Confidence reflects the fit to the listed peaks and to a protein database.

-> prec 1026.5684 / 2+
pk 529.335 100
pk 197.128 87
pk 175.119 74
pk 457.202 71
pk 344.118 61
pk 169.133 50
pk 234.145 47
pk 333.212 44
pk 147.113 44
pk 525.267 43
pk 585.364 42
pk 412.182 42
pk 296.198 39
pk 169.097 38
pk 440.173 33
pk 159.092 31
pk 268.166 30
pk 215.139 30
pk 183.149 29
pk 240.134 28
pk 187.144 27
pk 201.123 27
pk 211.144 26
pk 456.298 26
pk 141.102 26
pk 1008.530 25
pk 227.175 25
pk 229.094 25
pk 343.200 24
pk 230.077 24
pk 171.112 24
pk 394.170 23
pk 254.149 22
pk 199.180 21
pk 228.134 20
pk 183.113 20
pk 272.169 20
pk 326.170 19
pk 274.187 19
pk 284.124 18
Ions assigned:
- y5, 529.34
- b5, 457.20
- b4, 344.12
- y2, 234.15
- y3, 333.21
- y1, 147.11
- int PVV, 296.20
- b5-NH3, 440.17
- W immonium, 159.09
- int GGN, 229.09
- b3, 230.08
ID: DGGNLILVDGGVGGWLPVVSK
Chance of being right: 90%
Share of listed intensity explained: 36% | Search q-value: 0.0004 | Protein: Uncharacterized protein (CHLRE_10g463370v5, A0A2K3DC16) | Order taken from the database: D1-G3, I6-L16, P17-V18

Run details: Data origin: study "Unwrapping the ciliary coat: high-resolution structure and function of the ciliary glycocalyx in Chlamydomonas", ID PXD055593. The specimen is from Chlamydomonas reinhardtii. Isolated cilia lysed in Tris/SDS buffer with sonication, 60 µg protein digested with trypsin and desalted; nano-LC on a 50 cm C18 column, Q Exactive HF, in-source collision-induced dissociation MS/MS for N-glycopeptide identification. Sample details: strain: M32; genotype: wild type; material: isolated cilia. Protease for the digest: trypsin. The measurements used Q Exactive HF as the mass spectrometer and HCD for fragmentation.